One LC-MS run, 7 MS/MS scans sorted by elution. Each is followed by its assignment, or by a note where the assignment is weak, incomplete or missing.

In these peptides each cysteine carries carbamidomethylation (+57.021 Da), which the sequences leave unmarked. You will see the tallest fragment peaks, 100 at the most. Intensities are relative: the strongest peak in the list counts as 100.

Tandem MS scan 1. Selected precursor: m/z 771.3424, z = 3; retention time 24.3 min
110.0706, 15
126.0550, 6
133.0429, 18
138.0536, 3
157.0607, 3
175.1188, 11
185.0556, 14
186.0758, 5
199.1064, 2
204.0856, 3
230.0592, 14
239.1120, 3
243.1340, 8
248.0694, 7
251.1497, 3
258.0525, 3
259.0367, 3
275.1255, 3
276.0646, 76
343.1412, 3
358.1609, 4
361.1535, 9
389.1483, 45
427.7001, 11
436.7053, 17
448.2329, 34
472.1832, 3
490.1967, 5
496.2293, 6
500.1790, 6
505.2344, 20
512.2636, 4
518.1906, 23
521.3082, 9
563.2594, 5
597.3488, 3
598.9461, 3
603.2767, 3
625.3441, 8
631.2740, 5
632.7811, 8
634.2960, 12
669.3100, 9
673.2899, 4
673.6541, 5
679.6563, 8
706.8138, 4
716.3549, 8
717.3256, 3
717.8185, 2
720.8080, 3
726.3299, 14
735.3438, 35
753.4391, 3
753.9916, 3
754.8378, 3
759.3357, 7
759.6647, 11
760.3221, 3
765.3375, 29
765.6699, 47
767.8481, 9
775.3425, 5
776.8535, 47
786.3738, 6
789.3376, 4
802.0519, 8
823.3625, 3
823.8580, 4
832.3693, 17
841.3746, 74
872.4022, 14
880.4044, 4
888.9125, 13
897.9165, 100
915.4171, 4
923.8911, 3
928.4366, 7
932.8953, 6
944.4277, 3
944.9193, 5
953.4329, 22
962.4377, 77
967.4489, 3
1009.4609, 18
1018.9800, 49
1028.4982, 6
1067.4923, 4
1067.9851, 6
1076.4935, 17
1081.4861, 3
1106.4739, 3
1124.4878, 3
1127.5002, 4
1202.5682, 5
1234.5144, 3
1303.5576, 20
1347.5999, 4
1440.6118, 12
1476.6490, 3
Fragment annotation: 110.0706 immonium H, 133.0429 a1, 175.1188 y1, 239.1120 int(HT), 243.1340 int(LE), 248.0694 a2, 258.0525 b2-H2O, 275.1255 int(HH), 276.0646 b2, 358.1609 int(DLE), 361.1535 a3, 389.1483 b3, 427.7001 y7-H2O++, 436.7053 y7++, 448.2329 y3, 490.1967 a4, 496.2293 y8-H2O++, 500.1790 b4-H2O, 505.2344 y8++, 518.1906 b4, 563.2594 y4, 603.2767 a5, 631.2740 b5, 634.2960 y5, 669.3100 y11++, 679.6563 y17+++, 717.8185 y12-NH3++, 720.8080 b12++, 726.3299 y12++, 735.3438 y6, 760.3221 b6, 765.3375 p-H2O+++, 765.6699 p-NH3+++, 767.8481 y13-H2O++, 776.8535 y13++, 789.3376 b13++, 832.3693 y14-H2O++, 841.3746 y14++, 872.4022 y7, 888.9125 y15-H2O++, 897.9165 y15++, 923.8911 b16-H2O++, 932.8953 b16++, 953.4329 y16-H2O++, 962.4377 y16++, 1009.4609 y8, 1018.9800 y17++, 1067.4923 y18-H2O++, 1067.9851 y18-NH3++, 1076.4935 y18++, 1106.4739 y9-H2O, 1124.4878 y9, 1303.5576 b11, 1440.6118 b12
Match: CDLELETNGRDHHTADLCR
Conf.: 0.99
PTMs: only the fixed ones | Precursor error: -0.7 ppm | Species: Homo sapiens | Observed mass: 2311.005 Da

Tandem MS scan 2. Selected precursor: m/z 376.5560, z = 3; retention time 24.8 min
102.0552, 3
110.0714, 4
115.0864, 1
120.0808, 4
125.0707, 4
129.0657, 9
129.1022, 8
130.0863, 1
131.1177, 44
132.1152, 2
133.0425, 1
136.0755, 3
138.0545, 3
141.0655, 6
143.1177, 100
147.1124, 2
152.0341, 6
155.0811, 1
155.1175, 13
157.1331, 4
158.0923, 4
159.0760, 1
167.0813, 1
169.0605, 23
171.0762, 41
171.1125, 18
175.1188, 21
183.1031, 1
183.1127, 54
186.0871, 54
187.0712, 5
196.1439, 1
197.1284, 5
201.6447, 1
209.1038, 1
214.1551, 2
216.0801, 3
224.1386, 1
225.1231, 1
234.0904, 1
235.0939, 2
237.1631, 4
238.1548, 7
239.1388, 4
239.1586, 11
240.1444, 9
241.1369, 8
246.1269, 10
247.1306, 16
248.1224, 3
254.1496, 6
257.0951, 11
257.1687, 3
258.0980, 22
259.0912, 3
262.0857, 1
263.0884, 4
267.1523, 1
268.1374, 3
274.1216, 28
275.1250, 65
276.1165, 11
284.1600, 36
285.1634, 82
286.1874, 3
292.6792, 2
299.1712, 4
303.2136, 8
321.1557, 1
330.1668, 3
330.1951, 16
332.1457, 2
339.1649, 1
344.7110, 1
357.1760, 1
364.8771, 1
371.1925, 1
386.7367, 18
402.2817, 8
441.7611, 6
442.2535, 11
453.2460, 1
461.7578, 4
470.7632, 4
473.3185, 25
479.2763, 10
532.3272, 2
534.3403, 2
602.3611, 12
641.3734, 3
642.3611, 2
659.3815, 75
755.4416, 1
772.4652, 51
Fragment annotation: 102.0552 immonium E, 143.1177 a2, 158.0923 y1-NH3, 171.1125 b2, 175.1188 y1, 201.6447 y3++, 237.1631 y4++, 286.1874 y2-NH3, 292.6792 y5-H2O++, 299.1712 int(LGQ), 303.2136 y2, 330.1951 y6++, 339.1649 b4-NH3, 357.1760 int(GEAV), 371.1925 int(LGEA), 386.7367 y7++, 402.2817 y3, 441.7611 y8-H2O++, 442.2535 y8-NH3++, 470.7632 y9-NH3++, 473.3185 y4, 479.2763 y9++, 602.3611 y5, 641.3734 y6-H2O, 642.3611 y6-NH3, 659.3815 y6, 755.4416 y7-NH3, 772.4652 y7
Match: GLGQLGEAVKR
Conf.: 0.99
PTMs: none | Precursor error: +0.3 ppm | Species: Homo sapiens | Observed mass: 1126.646 Da

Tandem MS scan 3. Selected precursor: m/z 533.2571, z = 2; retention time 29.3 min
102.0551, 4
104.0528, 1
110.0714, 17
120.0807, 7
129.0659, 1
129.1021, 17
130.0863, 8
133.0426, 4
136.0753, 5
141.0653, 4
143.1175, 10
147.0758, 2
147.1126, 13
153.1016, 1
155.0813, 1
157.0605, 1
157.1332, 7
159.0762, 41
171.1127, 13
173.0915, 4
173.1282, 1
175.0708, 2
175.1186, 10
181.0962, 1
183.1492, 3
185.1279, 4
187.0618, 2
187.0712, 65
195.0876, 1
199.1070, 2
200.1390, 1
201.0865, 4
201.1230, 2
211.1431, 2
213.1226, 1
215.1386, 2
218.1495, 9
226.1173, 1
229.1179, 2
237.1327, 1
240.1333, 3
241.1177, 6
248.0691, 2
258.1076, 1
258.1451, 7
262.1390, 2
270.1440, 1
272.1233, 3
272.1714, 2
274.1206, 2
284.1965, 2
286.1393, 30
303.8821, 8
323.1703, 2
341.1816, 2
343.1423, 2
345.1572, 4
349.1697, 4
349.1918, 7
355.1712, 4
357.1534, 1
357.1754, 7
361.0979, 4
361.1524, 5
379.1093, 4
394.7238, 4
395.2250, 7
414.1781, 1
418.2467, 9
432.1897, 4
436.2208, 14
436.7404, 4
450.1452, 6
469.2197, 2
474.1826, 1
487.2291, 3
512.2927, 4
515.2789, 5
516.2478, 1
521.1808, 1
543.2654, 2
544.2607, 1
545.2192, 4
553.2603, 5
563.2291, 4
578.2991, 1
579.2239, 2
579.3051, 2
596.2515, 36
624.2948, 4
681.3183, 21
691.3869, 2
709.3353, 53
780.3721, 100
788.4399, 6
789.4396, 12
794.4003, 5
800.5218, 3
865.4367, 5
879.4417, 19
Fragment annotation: 104.0528 immonium M, 129.1021 y1-H2O, 130.0863 y1-NH3, 133.0426 immonium C(cam), 143.1175 int(AV-CO), 147.1126 y1, 157.1332 int(AL-CO), 159.0762 a2, 171.1127 int(AV), 185.1279 int(AL), 187.0712 b2, 200.1390 y2-H2O, 201.1230 y2-NH3, 218.1495 y2, 248.0691 int(CS), 258.1451 a3, 274.1206 int(LC), 284.1965 int(VAL), 286.1393 b3, 343.1423 int(LCS-H2O), 345.1572 int(ALC), 349.1918 y3, 355.1712 y6++, 357.1754 b4, 361.0979 int(CSM-H2O), 361.1524 int(LCS), 379.1093 int(CSM), 432.1897 int(ALCS), 436.2208 y4, 450.1452 int(CSMA), 579.2239 y5-NH3, 596.2515 y5, 709.3353 y6, 780.3721 y7, 879.4417 y8
Match: DAVALCSMAK
Conf.: 0.99
PTMs: only the fixed ones | Precursor error: +0.2 ppm | Species: Homo sapiens | Observed mass: 1064.500 Da

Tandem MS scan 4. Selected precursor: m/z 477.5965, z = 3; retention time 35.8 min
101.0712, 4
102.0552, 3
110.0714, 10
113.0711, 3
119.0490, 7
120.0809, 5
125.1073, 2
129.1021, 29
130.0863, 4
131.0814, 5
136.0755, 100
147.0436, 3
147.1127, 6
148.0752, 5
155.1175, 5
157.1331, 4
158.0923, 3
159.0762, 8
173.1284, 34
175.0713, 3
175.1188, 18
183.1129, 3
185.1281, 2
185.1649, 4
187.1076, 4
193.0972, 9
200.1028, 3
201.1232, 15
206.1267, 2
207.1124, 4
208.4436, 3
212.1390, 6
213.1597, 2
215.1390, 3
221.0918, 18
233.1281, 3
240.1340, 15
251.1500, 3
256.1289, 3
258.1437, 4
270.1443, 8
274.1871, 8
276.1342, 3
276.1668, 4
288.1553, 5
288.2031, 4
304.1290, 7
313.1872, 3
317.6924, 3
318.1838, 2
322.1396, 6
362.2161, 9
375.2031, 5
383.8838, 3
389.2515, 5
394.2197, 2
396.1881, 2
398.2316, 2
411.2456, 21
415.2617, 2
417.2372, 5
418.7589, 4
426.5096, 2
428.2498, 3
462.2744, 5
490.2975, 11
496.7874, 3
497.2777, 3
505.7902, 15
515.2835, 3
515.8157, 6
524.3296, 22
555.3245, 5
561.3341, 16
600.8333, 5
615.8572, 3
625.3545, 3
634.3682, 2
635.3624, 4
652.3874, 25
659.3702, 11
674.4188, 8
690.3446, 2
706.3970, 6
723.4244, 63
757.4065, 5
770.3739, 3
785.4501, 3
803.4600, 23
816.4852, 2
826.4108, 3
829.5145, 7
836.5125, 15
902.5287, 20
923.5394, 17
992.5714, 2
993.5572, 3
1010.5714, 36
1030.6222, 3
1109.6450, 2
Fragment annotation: 101.0712 immonium Q, 110.0714 immonium H, 131.0814 int(GT-CO), 136.0755 immonium Y, 157.1331 int(IA-CO), 158.0923 y1-NH3, 159.0762 int(GT), 173.1284 int(TV-CO), 175.0713 int(SS), 175.1188 y1, 183.1129 int(TV-H2O), 185.1281 int(IA), 187.1076 int(VS), 193.0972 a2, 200.1028 int(AQ), 201.1232 int(TV), 206.1267 y3++, 221.0918 b2, 240.1340 int(GTV-H2O), 251.1500 int(LH), 258.1437 int(GTV), 270.1443 int(TVS-H2O), 274.1871 y2, 288.1553 int(TVS), 304.1290 b3-H2O, 313.1872 int(IAQ), 318.1838 y5-NH3++, 322.1396 b3, 362.2161 y6++, 394.2197 y3-NH3, 411.2456 y3, 418.7589 y7++, 462.2744 y8++, 496.7874 y9-H2O++, 497.2777 y9-NH3++, 505.7902 y9++, 524.3296 y4, 555.3245 y10++, 625.3545 y12-H2O++, 635.3624 y5-NH3, 652.3874 y5, 690.3446 b7-H2O, 706.3970 y6-NH3, 723.4244 y6, 836.5125 y7, 923.5394 y8, 992.5714 y9-H2O, 1010.5714 y9, 1109.6450 y10
Match: YGTVSSIAQLHVR
Conf.: 0.99
PTMs: none | Precursor error: -0.1 ppm | Species: Homo sapiens | Observed mass: 1429.768 Da

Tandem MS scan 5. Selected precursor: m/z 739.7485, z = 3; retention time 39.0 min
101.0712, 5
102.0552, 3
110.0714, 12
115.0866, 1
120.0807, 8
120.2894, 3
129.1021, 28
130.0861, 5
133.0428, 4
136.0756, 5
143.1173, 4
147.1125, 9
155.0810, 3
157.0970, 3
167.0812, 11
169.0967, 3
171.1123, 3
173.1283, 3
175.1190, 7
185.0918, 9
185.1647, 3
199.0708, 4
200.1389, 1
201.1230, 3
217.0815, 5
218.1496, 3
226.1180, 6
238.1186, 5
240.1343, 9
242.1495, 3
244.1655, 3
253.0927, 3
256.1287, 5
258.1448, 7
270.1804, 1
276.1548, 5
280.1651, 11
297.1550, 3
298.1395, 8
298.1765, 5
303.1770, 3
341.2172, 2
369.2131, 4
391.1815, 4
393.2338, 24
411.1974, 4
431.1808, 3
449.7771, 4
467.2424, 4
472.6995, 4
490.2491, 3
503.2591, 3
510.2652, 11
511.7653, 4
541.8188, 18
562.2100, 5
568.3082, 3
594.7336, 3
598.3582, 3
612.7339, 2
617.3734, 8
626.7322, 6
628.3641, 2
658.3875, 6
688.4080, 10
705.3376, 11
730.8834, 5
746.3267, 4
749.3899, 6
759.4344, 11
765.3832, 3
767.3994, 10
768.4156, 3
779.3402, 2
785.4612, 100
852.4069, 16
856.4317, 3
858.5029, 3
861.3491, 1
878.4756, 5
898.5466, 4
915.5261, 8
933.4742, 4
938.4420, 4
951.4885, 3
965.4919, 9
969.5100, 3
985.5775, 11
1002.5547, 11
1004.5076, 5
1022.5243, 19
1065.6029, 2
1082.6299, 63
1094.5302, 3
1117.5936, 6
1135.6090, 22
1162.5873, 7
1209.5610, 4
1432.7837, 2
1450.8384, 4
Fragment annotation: 101.0712 immonium Q, 102.0552 a1, 143.1173 int(GL-CO), 157.0970 int(PS-CO), 167.0812 int(PS-H2O), 169.0967 b3-H2O++, 171.1123 int(GL), 173.1283 int(SL-CO), 175.1190 y1, 185.0918 int(PS), 200.1389 y3-NH3++, 201.1230 int(SL), 226.1180 int(PQ), 238.1186 int(PSA-H2O), 240.1343 b2-H2O, 256.1287 int(PSA), 258.1448 b2, 280.1651 int(LPS-H2O), 297.1550 int(PQA), 298.1765 int(LPS), 369.2131 int(PSAL), 393.2338 y8++, 411.1974 int(PQAN), 449.7771 y9++, 467.2424 b9-H2O++, 510.2652 int(PQANV), 511.7653 b10++, 541.8188 y11++, 568.3082 b11++, 598.3582 y12++, 617.3734 y6, 688.4080 y7, 749.3899 b7-H2O, 767.3994 b7, 785.4612 y8, 898.5466 y9, 933.4742 b9-H2O, 951.4885 b9, 985.5775 y10, 1004.5076 b10-H2O, 1022.5243 b10, 1065.6029 y11-NH3, 1082.6299 y11, 1117.5936 b11-H2O, 1135.6090 b11, 1432.7837 b14, 1450.8384 y15
Match: EKPQANVPSALPSLPAGSGLKR
Conf.: 0.99
PTMs: none | Precursor error: -1.8 ppm | Species: Homo sapiens | Observed mass: 2216.224 Da

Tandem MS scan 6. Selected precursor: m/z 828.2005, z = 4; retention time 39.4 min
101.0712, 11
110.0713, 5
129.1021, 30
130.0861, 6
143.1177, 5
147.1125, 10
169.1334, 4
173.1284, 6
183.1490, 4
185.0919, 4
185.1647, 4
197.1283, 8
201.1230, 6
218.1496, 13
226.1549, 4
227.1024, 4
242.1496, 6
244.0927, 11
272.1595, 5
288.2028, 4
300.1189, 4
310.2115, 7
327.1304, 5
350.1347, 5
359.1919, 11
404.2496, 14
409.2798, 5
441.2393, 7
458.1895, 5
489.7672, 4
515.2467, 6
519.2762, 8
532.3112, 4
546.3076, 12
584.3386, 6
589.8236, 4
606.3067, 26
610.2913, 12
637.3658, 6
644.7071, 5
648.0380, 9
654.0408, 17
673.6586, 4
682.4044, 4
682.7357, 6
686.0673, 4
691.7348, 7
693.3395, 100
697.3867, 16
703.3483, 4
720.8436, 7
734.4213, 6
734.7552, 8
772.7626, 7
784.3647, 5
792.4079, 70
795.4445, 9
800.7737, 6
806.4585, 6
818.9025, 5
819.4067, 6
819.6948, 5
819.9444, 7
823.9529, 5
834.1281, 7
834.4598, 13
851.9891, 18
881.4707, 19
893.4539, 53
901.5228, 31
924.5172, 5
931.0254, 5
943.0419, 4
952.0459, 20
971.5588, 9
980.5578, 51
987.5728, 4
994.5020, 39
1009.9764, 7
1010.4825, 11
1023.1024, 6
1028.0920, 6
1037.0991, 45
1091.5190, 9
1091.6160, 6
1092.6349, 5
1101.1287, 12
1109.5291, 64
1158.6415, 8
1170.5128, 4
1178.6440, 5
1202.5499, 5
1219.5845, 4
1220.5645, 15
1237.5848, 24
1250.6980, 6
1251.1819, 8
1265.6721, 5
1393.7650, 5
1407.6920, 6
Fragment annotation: 101.0712 immonium Q, 129.1021 y1-H2O, 130.0861 y1-NH3, 147.1125 y1, 169.1334 int(PV-CO), 197.1283 int(PV), 201.1230 y2-NH3, 218.1496 y2, 226.1549 int(PK), 227.1024 int(EP), 242.1496 int(LQ), 244.0927 int(QD), 272.1595 int(TGL), 310.2115 int(PVI), 359.1919 b3, 404.2496 y4, 409.2798 int(PVIV), 441.2393 b8++, 489.7672 b9++, 519.2762 y5, 546.3076 b10++, 584.3386 b5, 589.8236 b11++, 606.3067 y6, 610.2913 y12-H2O++, 637.3658 b6-H2O, 654.0408 b19+++, 691.7348 b20+++, 693.3395 y7, 697.3867 b13++, 734.4213 b21+++, 734.7552 b21+++ iso1, 772.7626 b22+++, 792.4079 y8, 795.4445 b15++, 851.9891 b16++, 881.4707 b8, 893.4539 y9, 901.5228 b17++, 943.0419 b18-H2O++, 952.0459 b18++, 971.5588 b19-H2O++, 980.5578 b19++, 994.5020 y10, 1028.0920 b20-H2O++, 1037.0991 b20++, 1091.5190 y11-H2O, 1091.6160 b10, 1101.1287 b21++, 1109.5291 y11, 1158.6415 b22++, 1178.6440 b11, 1219.5845 y12-H2O, 1220.5645 y12-NH3, 1237.5848 y12, 1251.1819 b24-NH3++, 1265.6721 b12, 1393.7650 b13, 1407.6920 y14
Match: KTEPKAPEPISSKPVIVTGLQDTTVSSDSVAK
Conf.: 0.99
PTMs: none | Precursor error: +0.4 ppm | Species: Homo sapiens | Observed mass: 3308.773 Da

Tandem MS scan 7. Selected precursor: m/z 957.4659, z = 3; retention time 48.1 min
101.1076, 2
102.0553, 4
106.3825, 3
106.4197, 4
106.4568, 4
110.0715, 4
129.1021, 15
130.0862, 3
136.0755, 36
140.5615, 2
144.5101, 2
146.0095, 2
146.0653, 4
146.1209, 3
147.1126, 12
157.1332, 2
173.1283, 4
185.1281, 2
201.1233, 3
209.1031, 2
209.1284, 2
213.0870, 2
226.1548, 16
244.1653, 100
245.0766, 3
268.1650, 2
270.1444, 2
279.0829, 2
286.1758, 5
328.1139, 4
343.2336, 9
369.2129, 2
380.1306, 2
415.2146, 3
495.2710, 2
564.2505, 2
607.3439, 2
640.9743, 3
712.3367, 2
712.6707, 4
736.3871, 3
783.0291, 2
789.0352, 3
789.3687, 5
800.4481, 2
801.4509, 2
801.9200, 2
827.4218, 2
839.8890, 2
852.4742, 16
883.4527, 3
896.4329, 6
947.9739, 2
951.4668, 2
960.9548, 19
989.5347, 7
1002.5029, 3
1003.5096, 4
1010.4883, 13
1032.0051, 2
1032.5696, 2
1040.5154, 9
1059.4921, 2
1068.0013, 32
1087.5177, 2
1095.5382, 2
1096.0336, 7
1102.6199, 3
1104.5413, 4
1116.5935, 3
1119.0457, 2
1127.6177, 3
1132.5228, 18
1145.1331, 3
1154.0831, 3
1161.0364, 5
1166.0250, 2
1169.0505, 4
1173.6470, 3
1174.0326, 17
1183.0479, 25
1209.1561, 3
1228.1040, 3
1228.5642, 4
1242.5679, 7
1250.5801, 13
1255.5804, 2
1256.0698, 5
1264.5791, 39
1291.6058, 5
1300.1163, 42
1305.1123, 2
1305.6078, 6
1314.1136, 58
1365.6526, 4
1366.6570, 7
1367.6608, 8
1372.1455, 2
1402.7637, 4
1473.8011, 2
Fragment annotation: 101.1076 immonium K, 102.0553 immonium E, 110.0715 immonium H, 129.1021 y1-H2O, 130.0862 y1-NH3, 136.0755 immonium Y, 147.1126 y1, 157.1332 a2, 185.1281 b2, 268.1650 b3-H2O, 286.1758 b3, 415.2146 y3, 495.2710 y8++, 564.2505 b5, 801.9200 y15++, 852.4742 y7, 883.4527 y16++, 947.9739 y17++, 951.4668 p-H2O+++, 989.5347 y8, 1032.0051 y19-NH3++, 1040.5154 y19++, 1095.5382 y20-H2O++, 1096.0336 y20-NH3++, 1102.6199 y9, 1104.5413 y20++, 1154.0831 y21++, 1402.7637 y13, 1473.8011 y14
Match: LATMM[Oxidation]VQGQEYEAGGSVIHPLNLHMK
Conf.: 0.55
Other possibilities: LATM[Oxidation]MVQGQEYEAGGSVIHPLNLHMK 0.35
Localization is not certain.
Species: Homo sapiens | Observed mass: 2869.376 Da

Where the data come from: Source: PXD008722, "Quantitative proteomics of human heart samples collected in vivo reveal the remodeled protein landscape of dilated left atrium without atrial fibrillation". The sample material stems from Homo sapiens. Sample details: material: right atrium biopsy; clinical group: mitral valve regurgitation; fraction: 4. Digested with trypsin. Recorded with HCD fragmentation (instrument: Q Exactive).